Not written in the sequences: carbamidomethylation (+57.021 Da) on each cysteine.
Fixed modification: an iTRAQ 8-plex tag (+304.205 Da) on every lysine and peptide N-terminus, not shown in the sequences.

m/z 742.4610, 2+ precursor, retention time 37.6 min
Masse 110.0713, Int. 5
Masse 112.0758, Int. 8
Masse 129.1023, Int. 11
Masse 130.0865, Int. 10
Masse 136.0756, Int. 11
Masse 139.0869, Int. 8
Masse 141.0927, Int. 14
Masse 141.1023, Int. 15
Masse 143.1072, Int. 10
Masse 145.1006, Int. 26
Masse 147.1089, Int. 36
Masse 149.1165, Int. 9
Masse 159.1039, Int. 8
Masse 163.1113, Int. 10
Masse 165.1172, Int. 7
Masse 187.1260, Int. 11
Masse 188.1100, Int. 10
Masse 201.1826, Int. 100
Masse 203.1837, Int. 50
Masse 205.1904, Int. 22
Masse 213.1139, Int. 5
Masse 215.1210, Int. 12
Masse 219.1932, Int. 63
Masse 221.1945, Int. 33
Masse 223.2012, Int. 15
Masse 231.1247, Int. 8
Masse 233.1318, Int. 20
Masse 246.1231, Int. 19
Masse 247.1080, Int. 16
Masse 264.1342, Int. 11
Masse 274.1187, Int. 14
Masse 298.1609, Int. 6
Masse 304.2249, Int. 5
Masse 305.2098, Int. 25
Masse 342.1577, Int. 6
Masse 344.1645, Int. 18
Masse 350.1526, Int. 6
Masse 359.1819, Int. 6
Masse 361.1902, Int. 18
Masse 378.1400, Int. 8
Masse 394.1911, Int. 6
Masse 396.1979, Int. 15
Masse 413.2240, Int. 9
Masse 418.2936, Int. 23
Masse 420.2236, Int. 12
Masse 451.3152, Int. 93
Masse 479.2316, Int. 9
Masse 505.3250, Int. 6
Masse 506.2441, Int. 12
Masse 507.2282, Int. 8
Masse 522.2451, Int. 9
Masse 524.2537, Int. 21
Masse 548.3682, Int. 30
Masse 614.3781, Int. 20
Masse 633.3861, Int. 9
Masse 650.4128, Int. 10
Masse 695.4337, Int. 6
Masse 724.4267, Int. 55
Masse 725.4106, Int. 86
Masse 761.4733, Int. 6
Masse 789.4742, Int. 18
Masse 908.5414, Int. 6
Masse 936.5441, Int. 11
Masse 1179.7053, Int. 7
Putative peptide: LSQRFPK - secure, 98%
Chemical formula: C54[13C]14H114N18[15N]2O16; Calculated mass: 1482.9132 Da; Precursor mass error: -3.9 ppm; Share of listed intensity explained: 19%; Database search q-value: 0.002; From protein: Albumin (ALB, P02768); Protein's organism: Homo sapiens; Precursor neutral mass: 1482.907 Da; Residues whose order the peaks leave open: none
Interpreted peaks: {"whole tag": 305.2098, "b1+": 418.2936, "y1+": 451.3152, "b2+": 505.3250, "y2+": 548.3682, "b3+": 633.3861, "y3+": 695.4337, "b4+": 789.4742, "b5+": 936.5441}

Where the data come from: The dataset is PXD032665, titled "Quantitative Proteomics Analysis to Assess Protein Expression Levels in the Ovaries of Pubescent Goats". The sample was obtained from Capra hircus. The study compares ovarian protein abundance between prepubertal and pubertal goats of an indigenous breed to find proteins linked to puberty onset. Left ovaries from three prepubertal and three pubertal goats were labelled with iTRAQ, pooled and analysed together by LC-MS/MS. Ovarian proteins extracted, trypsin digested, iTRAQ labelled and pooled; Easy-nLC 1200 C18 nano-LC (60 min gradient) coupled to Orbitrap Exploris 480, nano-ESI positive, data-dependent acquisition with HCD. Recorded for this sample: strain: Anhui white goat; material: ovary; itraq mix: prepubertal and pubertal ovaries. Digestion enzyme: trypsin.